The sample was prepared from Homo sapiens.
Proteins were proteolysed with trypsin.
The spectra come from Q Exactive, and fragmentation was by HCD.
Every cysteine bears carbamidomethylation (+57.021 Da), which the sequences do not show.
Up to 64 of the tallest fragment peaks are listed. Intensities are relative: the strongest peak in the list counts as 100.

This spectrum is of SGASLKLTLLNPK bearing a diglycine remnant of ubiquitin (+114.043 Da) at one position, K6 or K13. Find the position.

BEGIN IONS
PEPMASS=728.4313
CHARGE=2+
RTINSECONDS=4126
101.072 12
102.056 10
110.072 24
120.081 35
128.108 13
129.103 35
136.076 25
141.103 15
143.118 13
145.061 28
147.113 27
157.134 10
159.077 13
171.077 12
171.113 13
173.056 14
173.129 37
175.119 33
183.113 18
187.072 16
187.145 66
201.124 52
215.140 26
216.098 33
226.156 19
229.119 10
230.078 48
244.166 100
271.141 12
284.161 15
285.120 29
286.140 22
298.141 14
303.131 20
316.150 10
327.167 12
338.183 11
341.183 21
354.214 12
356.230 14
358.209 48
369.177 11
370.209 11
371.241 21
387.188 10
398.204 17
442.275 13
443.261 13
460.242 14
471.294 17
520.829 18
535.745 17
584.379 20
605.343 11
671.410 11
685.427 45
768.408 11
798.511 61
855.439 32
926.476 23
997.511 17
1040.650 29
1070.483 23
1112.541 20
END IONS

It is on K6, making the peptide SGASLK(+114.04)LTLLNPK. There is a fit between y2 at 244.166, y6 at 685.427 and y7 at 798.511 and K6, and none between y2 at 244.166, y6 at 685.427 and y7 at 798.511 and K13.

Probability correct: 99%
Ion assignments: [(147.113, "y1 +K"), (244.166, "y2 +P"), (358.209, "y3 +N"), (471.294, "y4 +L"), (584.379, "y5 +L"), (685.427, "y6 +T"), (798.511, "y7 +L"), (1040.650, "y8 +K(+114.04)"), (520.829, "y8 2+"), (145.061, "b2 +SG"), (216.098, "b3 +A"), (303.131, "b4 +S"), (129.103, "y1-H2O"), (226.156, "y2-H2O"), (341.183, "y3-NH3"), (285.120, "b4-H2O"), (398.204, "b5-H2O"), (443.261, "internal SLK(+114.04)")]